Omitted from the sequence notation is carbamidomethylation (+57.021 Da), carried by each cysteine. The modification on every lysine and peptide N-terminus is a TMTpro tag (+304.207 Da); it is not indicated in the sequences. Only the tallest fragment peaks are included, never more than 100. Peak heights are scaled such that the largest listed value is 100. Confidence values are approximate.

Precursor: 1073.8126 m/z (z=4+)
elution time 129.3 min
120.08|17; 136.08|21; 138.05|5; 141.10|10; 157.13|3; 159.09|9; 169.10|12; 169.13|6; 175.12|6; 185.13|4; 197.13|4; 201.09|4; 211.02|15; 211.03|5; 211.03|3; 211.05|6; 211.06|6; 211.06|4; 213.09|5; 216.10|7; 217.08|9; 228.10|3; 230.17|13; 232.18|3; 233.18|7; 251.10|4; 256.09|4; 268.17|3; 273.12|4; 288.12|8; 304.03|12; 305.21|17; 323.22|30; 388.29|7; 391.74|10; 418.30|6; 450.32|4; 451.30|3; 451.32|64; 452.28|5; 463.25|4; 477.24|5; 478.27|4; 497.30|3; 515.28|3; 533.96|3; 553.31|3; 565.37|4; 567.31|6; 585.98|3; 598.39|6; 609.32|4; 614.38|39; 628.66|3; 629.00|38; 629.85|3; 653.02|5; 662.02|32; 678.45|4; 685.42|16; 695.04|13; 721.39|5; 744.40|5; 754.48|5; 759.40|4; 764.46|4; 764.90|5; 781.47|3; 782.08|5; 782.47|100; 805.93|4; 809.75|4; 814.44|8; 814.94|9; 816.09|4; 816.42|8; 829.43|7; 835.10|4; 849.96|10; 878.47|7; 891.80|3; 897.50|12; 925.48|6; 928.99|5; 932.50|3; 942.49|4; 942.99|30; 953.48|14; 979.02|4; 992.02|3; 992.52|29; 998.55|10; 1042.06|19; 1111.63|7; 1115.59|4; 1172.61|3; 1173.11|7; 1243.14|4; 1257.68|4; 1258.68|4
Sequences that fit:
- DKWEQLAGQDSSIEIFQHISLM(+15.99)TLDTVMK (25%)
Precursor neutral mass: 4291.221 Da
Ions assigned:
y4: 782.47
y1: 451.32
y14^3: 662.02
y14^2: 992.52
immonium F: 120.08
intact tag: 305.21
y5: 897.50
y4^2: 391.74
immonium W: 159.09
y7: 1111.63
b11-17^2: 925.48
y10-17^2: 721.39
y8: 1258.68
y4-18: 764.46
y8^2: 629.85

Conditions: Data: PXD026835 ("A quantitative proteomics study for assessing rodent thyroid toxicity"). Taxon: Rattus norvegicus. Tissue lysed in RIPA buffer with inhibitors; SP3 digestion with trypsin; TMTpro 16-plex labelling; two fractions; nano-LC (UltiMate 3000, NanoMate ESI) on Q Exactive HF, top-15 data-dependent acquisition. Conditions of this sample: strain: Wistar (RjHan:WI), male; material: liver; fraction: 2. The digesting enzyme was trypsin. Recorded with HCD fragmentation (instrument: Q Exactive HF).